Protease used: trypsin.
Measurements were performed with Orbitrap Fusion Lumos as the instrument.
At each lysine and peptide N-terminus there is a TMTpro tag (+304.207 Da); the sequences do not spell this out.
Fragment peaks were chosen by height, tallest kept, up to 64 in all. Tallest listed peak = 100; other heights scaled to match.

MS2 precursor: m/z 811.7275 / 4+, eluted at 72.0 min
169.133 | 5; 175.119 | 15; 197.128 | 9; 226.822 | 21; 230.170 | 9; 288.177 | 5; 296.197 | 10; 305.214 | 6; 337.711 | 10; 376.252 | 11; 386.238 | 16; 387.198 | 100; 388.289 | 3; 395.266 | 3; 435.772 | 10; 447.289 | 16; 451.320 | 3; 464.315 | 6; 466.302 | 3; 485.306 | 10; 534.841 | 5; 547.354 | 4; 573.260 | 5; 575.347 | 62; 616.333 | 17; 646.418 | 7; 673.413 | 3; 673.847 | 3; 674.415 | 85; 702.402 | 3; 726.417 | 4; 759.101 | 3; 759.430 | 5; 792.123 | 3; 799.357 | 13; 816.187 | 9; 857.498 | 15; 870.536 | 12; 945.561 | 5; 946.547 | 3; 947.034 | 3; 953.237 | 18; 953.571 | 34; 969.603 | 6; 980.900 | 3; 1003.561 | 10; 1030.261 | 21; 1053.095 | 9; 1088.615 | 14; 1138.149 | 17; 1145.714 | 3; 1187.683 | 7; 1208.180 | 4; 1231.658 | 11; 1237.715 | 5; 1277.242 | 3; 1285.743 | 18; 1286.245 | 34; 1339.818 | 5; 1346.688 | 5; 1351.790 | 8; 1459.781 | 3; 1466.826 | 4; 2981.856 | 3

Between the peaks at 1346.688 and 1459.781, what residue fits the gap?
The distance between the peaks is 113.093, which fits the residue mass of leucine or isoleucine (L/I), 113.084.

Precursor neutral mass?
Multiplying (m/z − 1.00728) by 4 gives a neutral mass of 3242.881 Da.

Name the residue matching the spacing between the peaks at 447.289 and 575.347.
Difference 128.058, in line with glutamine (Q) (residue mass 128.059).

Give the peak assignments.
| m/z | ion |
|---|---|
| 387.198 | y3 |
| 674.415 | b4 |
| 575.347 | b3 |
| 1286.245 | y18^2+ 13C |
| 953.571 | b19^3+ 13C |
| 1285.743 | y18^2+ |
| 953.237 | b19^3+ |
| 616.333 | y8^2+ |
| 1138.149 | y15^2+ |
| 447.289 | b2 |
| 857.498 | y18^3+ |
| 175.119 | y1 |
| 1088.615 | y14^2+ |
| 799.357 | y7 |
| 870.536 | b6 |
| 1231.658 | y8 |
| 376.252 | b1 |
| 296.197 | internal-VPV |
| 1003.561 | y12^2+ |
| 1053.095 | y13^2+ |
| 197.128 | internal-VP |
| 646.418 | a4 |
| 1187.683 | y16^2+ |
| 969.603 | b7 |
| 305.214 | whole tag |
| 169.133 | internal-VP-CO |
| 1346.688 | y9 |
| 573.260 | y5 |
| 759.430 | y15^3+ 13C |
| 547.354 | a3 |
| 466.302 | internal-PVVVA |
| 1459.781 | y10 |
| 702.402 | y13^3+ |
| 792.123 | y16^3+ |
| 759.101 | y15^3+ |
| 946.547 | y11^2+ |
| 673.847 | y9^2+ |
| 395.266 | internal-VPVV |

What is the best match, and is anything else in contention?
AAQVPVVVAVNKIDKPEADPDR [99%]

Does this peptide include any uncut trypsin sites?
The sequence shows 1: after K12.